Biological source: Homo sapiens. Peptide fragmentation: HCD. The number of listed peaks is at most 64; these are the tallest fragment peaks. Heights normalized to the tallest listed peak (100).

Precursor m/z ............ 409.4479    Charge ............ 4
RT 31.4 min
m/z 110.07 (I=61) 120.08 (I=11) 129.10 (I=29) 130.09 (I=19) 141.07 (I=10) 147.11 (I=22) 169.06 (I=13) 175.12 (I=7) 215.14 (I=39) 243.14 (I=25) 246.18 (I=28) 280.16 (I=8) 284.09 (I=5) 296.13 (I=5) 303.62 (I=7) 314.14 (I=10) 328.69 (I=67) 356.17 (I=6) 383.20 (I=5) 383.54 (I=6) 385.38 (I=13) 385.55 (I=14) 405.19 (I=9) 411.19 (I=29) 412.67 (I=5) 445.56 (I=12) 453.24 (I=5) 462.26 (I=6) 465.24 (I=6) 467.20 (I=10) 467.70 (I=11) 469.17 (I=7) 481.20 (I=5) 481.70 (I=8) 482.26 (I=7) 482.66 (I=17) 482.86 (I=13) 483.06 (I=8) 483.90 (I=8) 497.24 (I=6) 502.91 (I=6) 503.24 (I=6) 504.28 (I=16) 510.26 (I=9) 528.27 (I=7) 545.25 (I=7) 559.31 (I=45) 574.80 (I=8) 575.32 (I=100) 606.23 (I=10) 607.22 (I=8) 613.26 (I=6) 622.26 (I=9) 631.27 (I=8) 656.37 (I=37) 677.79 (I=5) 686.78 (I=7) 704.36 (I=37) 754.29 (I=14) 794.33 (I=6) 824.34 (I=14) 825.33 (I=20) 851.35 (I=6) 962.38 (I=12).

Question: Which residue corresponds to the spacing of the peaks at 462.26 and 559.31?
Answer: The two peaks differ by 97.05; this matches proline (P), residue mass 97.05.

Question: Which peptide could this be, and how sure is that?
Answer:
1. QGDGEHFAHPPSEVK (confidence 0.99)

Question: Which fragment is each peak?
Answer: 147.11 y1, 246.18 y2, 462.26 y4, 559.31 y5, 280.16 y5²⁺, 656.37 y6, 328.69 y6²⁺, 574.80 y10²⁺, 383.54 y10³⁺, 445.56 y12³⁺, 483.90 y13³⁺, 502.91 y14³⁺, 129.10 y1-H2O, 130.09 y1-NH3, 169.06 b2-NH3, 284.09 b3-NH3, 469.17 b5-H2O, 606.23 b6-H2O, 607.22 b6-NH3, 303.62 b6-H2O²⁺, 754.29 b7-NH3, 824.34 b8-H2O, 825.33 b8-NH3, 412.67 b8-H2O²⁺, 962.38 b9-NH3, 481.20 b9-H2O²⁺, 481.70 b9-NH3²⁺, 622.26 b12-NH3²⁺, 686.78 b13-NH3²⁺, 405.19 precursor-NH3⁴⁺, 296.13 int PSE-H2O, 314.14 int PSE, 356.17 int HFA, 411.19 int PPSE, 510.26 int PPSEV, 110.07 imm H, 120.08 imm F, 503.24 y14³⁺+i

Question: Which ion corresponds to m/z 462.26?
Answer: The peak at m/z 462.26 is y4: the last 4 residues (SEVK), charge 1+.